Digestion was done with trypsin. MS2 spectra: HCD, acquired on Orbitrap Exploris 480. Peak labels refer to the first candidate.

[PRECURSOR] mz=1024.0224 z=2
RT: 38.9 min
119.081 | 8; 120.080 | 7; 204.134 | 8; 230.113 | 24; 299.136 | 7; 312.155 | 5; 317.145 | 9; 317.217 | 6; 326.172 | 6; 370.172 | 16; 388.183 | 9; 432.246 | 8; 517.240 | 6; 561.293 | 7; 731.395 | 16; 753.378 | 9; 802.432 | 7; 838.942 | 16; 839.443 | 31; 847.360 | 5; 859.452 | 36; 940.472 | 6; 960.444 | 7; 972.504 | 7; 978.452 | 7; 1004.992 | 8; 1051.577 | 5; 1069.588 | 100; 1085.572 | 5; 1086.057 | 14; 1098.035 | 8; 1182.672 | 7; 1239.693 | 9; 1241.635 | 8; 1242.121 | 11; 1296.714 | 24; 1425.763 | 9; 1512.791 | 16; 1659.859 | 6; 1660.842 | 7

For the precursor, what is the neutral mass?
Applying (m/z − 1.00728) × 2 yields 2046.030 Da.

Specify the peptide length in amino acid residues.
The peptide is 21 residues long.

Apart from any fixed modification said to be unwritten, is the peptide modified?
No, nothing to report.

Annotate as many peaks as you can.
204.134 = y_2, 317.217 = y_3, 432.246 = y_4, 561.293 = y_5, 731.395 = y_7, 802.432 = y_8, 859.452 = y_9, 1069.588 = y_11, 1182.672 = y_12, 1239.693 = y_13, 1296.714 = y_14, 1425.763 = y_15, 1512.791 = y_16, 1659.859 = y_17, 230.113 = b_2, 317.145 = b_3, 388.183 = b_4, 978.452 = b_10, 1051.577 = y_11-18, 299.136 = b_3-18, 370.172 = b_4-18, 517.240 = b_5-18, 847.360 = b_9-18, 960.444 = b_10-18, 120.080 = immonium F

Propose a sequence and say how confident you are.
#1 TQSAFSEGGLPIGAGLEDLGK - very high

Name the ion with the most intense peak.
Ion y_11 is the peak at m/z 1069.588: the last 11 residues (PIGAGLEDLGK), charge 1+.

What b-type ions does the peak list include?
b2, b3, b4 and b10.